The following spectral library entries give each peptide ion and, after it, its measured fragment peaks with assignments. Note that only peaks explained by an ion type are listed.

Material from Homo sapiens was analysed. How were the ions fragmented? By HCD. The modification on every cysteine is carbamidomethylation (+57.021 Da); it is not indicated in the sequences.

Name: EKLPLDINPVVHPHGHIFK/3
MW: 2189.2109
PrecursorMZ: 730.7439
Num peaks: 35
183.149 28 LP-CO internal
200.140 8 IN-CO internal
211.144 25 LP internal
228.134 17 IN internal
240.134 75 b2-H2O
258.144 34 b2
294.181 45 y2
325.187 27 INP internal
326.171 29 PLD internal
353.218 36 b3-H2O
371.228 100 b3
407.267 5 y3
418.229 4 y7^2+
439.255 16 LPLD internal
542.283 10 PHGHI internal
553.297 22 PLDIN internal
601.347 12 y5
607.335 18 y16^3+
634.355 14 y11^2+
689.353 5 PHGHIF internal
691.379 12 y12^2+
738.408 10 y6
747.927 12 y13^2+
805.430 23 y14^2+
835.454 54 y7
861.978 4 y15^2+
901.499 4 y16-H2O^2+
902.000 13 y16-NH3^2+
902.495 18 y16-NH3^2+ 13C
910.502 96 y16^2+
967.052 12 y17^2+
972.512 27 y8
1071.593 15 y9
1267.705 50 y11
1381.751 21 y12
Reliability: high